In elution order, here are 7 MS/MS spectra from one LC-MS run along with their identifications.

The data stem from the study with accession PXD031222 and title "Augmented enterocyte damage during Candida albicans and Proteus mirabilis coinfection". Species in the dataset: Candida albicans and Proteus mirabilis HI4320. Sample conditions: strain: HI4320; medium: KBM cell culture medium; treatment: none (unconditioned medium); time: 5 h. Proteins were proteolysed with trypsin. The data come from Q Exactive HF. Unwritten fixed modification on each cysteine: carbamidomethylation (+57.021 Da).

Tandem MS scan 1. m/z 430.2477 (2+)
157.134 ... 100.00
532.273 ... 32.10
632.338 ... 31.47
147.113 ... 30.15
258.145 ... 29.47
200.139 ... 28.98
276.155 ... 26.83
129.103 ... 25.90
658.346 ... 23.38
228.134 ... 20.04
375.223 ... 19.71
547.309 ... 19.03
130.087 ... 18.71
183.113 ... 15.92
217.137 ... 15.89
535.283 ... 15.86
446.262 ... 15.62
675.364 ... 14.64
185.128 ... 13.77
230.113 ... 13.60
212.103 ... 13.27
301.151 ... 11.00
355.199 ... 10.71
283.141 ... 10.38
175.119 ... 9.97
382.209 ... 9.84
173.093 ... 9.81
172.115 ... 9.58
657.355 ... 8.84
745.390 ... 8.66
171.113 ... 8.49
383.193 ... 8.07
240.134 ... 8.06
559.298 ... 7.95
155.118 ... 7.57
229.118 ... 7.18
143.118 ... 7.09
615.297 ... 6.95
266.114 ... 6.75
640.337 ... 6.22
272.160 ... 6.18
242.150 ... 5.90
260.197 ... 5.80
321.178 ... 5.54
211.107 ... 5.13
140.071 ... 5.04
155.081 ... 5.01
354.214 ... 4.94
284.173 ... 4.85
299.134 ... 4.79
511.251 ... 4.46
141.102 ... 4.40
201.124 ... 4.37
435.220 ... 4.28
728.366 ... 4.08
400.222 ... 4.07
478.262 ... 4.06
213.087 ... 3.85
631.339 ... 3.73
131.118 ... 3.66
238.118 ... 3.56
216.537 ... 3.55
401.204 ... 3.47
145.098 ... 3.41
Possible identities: {"ALQTAVEK": "99%"}
Assigned peaks:
ion	m/z
y1-H2O	129.10
y1-NH3	130.09
int. AV-CO	143.12
int. TA-CO	145.10
y1	147.11
int. TA-H2O	155.08
a2	157.13
int. AV	171.11
int. TA	173.09
b2	185.13
int. VE-CO	201.12
int. VE-H2O	211.11
int. QT-H2O	212.10
int. VE	229.12
int. QT	230.11
int. LQ	242.15
y2-H2O	258.15
int. TAV	272.16
y2	276.16
int. QTA-H2O	283.14
int. QTA	301.15
y3	375.22
int. TAVE	401.20
y4	446.26
y5	547.31
y6-H2O	657.36
y6-NH3	658.35
y6	675.36
Probable co-eluting peptide: NLPGTTTR (2+), giving y1 175.12, b2 228.13, b4 382.21, y4 478.26, y5 535.28, y6 632.34

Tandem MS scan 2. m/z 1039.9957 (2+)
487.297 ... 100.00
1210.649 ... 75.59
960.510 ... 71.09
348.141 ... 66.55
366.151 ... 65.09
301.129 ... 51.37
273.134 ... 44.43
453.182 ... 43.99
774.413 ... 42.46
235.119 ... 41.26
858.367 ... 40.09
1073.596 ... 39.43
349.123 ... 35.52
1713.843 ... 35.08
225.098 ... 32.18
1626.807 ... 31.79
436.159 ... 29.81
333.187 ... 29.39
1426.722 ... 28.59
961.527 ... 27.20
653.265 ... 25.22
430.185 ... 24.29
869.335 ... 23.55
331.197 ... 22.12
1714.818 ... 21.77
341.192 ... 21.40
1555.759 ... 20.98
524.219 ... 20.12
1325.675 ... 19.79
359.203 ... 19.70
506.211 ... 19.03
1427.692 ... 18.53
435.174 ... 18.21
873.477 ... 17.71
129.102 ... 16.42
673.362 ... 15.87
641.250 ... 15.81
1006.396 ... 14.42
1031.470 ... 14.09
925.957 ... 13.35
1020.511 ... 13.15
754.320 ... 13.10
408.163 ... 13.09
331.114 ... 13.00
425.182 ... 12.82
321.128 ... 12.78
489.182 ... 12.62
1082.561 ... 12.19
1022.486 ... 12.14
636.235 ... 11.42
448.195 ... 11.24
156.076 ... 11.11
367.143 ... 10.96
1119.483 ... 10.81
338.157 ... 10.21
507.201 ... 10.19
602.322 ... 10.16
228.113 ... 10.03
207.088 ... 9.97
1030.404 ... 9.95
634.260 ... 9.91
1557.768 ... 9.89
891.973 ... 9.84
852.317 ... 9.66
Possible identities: {"NNHSAETDHLSVTADRPSK": "99%"}
Assigned peaks:
ion	m/z
y1-H2O	129.10
int. HS-H2O	207.09
int. HS	225.10
y3	331.20
a3	338.16
int. RPS	341.19
b3-H2O	348.14
b3-NH3	349.12
b3	366.15
b4-H2O	435.17
b4-NH3	436.16
b4	453.18
y4	487.30
b5-H2O	506.21
b5-NH3	507.20
b5	524.22
y5	602.32
b6-NH3	636.24
b6	653.27
y6	673.36
b7	754.32
y7	774.41
b8-NH3	852.32
b8	869.34
y8	873.48
y17^2+	925.96
y9	960.51
b9	1006.40
precursor-NH3^2+	1031.47
y10	1073.60
b10	1119.48
y11	1210.65
y12	1325.68
y13	1426.72
y14	1555.76
y15	1626.81
y16	1713.84
Probable co-eluting peptide: HYFADADTKGDHESGDASR (2+), giving b2 301.13, y3 333.19, b3 448.20, b5 634.26, y8 858.37

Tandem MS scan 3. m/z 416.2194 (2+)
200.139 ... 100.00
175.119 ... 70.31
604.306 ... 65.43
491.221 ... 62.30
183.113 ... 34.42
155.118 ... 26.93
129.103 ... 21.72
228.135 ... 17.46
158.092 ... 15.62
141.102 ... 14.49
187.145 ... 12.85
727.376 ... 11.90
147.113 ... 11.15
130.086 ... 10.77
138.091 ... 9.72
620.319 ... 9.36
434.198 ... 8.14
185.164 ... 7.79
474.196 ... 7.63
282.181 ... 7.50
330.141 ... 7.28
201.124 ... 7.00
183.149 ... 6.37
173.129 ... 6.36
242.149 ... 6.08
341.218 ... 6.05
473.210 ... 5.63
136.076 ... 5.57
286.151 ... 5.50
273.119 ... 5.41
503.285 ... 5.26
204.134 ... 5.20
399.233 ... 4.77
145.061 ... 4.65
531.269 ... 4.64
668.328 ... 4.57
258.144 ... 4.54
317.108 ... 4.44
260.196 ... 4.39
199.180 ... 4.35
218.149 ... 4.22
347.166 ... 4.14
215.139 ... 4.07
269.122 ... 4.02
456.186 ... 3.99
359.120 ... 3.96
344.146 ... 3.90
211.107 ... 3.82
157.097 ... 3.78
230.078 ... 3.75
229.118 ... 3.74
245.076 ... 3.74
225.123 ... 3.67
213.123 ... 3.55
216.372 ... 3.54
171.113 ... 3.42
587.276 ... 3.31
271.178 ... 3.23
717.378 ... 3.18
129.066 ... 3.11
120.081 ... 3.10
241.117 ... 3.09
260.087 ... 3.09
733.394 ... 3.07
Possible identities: {"NLLGSGDR": "99%"}
Assigned peaks:
ion	m/z
int. GS	145.06
y1-NH3	158.09
int. LG	171.11
y1	175.12
a2	200.14
b2-NH3	211.11
b2	228.14
int. LGS	258.14
int. SGD	260.09
y2-NH3	273.12
int. GSGD	317.11
y3-NH3	330.14
b3	341.22
y3	347.17
y4	434.20
y5-H2O	473.21
y5-NH3	474.20
y5	491.22
y6-NH3	587.28
y6	604.31

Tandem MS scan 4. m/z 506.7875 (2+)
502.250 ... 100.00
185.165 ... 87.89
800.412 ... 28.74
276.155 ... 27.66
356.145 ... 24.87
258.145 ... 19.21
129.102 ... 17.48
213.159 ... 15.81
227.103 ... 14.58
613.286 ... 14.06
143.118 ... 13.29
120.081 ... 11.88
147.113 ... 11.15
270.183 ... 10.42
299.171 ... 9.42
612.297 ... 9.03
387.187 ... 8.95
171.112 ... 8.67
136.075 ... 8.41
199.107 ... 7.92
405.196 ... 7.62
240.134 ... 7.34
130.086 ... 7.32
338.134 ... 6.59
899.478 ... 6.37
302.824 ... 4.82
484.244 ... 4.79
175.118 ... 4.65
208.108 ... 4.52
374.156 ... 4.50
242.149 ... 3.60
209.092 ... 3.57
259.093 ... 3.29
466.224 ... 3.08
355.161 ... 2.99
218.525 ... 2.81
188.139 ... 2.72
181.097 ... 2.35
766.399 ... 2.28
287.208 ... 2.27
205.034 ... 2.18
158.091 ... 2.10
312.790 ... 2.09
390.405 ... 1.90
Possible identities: {"IVGLQPEEK": "99%"}
Assigned peaks:
ion	m/z
y1-H2O	129.10
y1-NH3	130.09
int. GL-CO	143.12
y1	147.11
int. GL	171.11
a2	185.17
int. PE-CO	199.11
int. PE-H2O	209.09
b2	213.16
int. PE	227.10
int. LQ	242.15
y2-H2O	258.15
int. EE	259.09
b3	270.18
y2	276.16
int. GLQ	299.17
int. PEE-H2O	338.13
int. QPE	355.16
int. PEE	356.15
y3-H2O	387.19
y3	405.20
y4-H2O	484.24
y4	502.25
y5-H2O	612.30
y5-NH3	613.29
y7	800.41
y8	899.48

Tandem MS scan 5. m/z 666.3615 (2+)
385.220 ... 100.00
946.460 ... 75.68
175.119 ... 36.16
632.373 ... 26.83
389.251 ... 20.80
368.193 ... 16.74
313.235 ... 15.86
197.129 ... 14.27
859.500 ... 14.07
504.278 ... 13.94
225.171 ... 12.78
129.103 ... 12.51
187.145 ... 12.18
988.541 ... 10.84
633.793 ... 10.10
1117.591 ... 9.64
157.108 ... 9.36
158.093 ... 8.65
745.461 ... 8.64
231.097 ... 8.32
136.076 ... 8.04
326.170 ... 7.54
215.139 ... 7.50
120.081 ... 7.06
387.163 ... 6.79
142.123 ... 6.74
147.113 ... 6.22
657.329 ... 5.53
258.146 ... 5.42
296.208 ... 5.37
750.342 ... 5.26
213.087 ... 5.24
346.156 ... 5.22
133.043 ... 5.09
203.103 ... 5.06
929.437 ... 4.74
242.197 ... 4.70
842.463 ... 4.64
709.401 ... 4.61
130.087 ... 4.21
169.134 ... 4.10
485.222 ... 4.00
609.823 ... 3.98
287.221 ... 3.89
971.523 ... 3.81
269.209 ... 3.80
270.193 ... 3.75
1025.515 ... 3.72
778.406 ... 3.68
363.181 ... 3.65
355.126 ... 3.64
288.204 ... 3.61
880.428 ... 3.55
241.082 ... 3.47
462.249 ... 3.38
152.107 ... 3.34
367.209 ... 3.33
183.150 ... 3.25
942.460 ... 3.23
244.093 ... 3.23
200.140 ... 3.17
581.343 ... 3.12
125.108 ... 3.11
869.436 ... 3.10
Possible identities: {"LTEENIKDTLR": "99%"}
Assigned peaks:
ion	m/z
y1-H2O	157.11
y1-NH3	158.09
y1	175.12
a2	187.15
b2-H2O	197.13
b2	215.14
y2	288.20
b3-H2O	326.17
y3	389.25
y4	504.28
y10^2+	609.82
y5	632.37
y6	745.46
y7	859.50
y8-NH3	971.52
y8	988.54
y9	1117.59
Probable co-eluting peptide: RIDPVGACVGMR (2+), giving b2 270.19, y3 363.18, b3 385.22, y4 462.25, b5 581.34, b7 709.40, y7 750.34, b8 869.44, y9 946.46, b10 1025.52

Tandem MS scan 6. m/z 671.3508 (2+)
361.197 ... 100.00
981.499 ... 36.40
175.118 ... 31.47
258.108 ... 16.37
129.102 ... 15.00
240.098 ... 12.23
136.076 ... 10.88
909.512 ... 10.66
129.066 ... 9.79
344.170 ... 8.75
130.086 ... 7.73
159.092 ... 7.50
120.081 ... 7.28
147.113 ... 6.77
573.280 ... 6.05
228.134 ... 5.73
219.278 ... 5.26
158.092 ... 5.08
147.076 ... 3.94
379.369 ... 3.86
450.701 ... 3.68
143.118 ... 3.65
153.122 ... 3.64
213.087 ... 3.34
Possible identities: {"EQIIERPDWR": "90%"}
Assigned peaks:
ion	m/z
y1-NH3	158.09
imm. W	159.09
y1	175.12
int. PD	213.09
b2-H2O	240.10
b2	258.11
y2-NH3	344.17
y2	361.20
y4	573.28
b8	981.50

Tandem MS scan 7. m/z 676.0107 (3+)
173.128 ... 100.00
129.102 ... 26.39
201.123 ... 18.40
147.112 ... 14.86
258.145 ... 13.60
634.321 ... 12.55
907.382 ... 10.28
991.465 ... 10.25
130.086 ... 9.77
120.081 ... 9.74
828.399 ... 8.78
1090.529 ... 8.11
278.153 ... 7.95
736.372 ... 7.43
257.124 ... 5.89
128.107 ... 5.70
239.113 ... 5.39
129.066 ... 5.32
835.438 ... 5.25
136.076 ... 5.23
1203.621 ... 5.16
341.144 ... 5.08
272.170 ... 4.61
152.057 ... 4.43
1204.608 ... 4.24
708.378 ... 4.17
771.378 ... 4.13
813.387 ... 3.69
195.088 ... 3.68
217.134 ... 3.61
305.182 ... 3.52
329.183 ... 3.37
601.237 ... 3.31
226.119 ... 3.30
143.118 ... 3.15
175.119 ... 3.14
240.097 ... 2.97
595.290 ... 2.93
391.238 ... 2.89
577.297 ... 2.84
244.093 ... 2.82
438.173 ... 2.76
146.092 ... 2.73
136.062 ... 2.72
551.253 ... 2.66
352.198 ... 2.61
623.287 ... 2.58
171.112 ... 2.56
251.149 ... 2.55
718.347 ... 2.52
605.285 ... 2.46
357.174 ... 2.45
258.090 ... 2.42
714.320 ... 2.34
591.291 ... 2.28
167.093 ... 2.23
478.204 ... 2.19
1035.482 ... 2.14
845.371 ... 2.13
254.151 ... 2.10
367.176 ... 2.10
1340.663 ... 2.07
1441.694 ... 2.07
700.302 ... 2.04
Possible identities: {"SLGAQQTHLVYGHGGELMK": "99%"}
Assigned peaks:
ion	m/z
int. GA	129.07
y1-H2O	129.10
y1-NH3	130.09
imm. Y	136.08
int. LG-CO	143.12
y1	147.11
int. GH-CO	167.09
int. LG	171.11
a2	173.13
int. GH	195.09
b2	201.12
int. TH	239.11
int. GGE	244.09
int. HL	251.15
int. QQ	257.12
b3	258.15
y2	278.15
b4	329.18
int. THL	352.20
int. GGEL	357.17
y3	391.24
y5	577.30
b11-NH3^2+	591.29
y6	634.32
y7	771.38
y8	828.40
y9	991.47
y10	1090.53
y11	1203.62
y12	1340.66